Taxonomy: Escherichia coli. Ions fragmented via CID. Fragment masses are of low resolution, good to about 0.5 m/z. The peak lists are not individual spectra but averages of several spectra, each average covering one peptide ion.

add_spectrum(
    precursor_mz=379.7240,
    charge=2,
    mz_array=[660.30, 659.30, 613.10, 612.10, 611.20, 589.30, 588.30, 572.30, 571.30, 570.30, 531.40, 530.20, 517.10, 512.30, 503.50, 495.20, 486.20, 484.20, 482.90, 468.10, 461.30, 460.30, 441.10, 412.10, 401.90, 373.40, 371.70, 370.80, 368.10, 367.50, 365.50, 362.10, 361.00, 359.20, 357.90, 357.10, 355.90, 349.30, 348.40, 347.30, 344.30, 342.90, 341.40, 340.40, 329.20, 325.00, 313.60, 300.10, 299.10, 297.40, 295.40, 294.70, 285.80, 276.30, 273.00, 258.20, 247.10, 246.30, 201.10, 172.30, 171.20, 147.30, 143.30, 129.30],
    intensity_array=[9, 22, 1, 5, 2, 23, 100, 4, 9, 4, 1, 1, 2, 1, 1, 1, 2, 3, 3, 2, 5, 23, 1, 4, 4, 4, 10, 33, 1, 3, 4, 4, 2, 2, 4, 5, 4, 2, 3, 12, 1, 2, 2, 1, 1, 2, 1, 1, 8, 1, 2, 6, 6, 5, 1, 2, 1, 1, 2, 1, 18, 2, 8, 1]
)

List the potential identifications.
VAQLAEK (99%)

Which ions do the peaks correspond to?
588.30 is y5, 370.80 is prec-18^2, 589.30 is y5 M+1, 460.30 is y4, 659.30 is y6, 171.20 is b2, 347.30 is y3, 571.30 is y5-17, 660.30 is y6 M+1, 299.10 is b3, 294.70 is y5^2, 276.30 is y2, 461.30 is y4 M+1, 570.30 is y5-18, 412.10 is b4, 572.30 is y5-17 M+1